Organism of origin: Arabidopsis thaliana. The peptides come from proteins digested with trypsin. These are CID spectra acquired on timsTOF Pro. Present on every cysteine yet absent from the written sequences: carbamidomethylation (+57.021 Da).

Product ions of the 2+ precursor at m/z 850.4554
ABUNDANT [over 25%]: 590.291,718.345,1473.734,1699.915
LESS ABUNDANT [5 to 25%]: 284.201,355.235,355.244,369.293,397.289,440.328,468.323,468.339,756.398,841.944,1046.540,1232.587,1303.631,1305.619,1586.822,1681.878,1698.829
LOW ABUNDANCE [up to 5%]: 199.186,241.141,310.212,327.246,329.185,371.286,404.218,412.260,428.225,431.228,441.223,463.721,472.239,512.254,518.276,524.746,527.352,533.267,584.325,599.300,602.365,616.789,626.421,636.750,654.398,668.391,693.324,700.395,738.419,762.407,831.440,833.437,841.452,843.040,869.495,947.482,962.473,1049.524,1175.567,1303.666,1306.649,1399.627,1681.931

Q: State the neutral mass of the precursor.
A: By the relation M = (m/z − 1.00728) × 2, M is 1698.896 Da.

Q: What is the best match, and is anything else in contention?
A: LIGLAGETNIQGEEQK
Reliability: 90%

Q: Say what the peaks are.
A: a2 at 199.186; b3 at 284.201; int(TNI) at 329.185; a4 at 369.293; b4 at 397.289; y3 at 404.218; a5 at 440.328; b5 at 468.323; y4 at 533.267; y5 at 590.291; y6 at 718.345; prec-H2O^2 at 841.452; prec-NH3^2 at 841.944; y10 at 1175.567; y11 at 1232.587; y12 at 1303.631; y14 at 1473.734; y15 at 1586.822; prec at 1699.915

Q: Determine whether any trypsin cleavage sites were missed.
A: Missed sites: 0.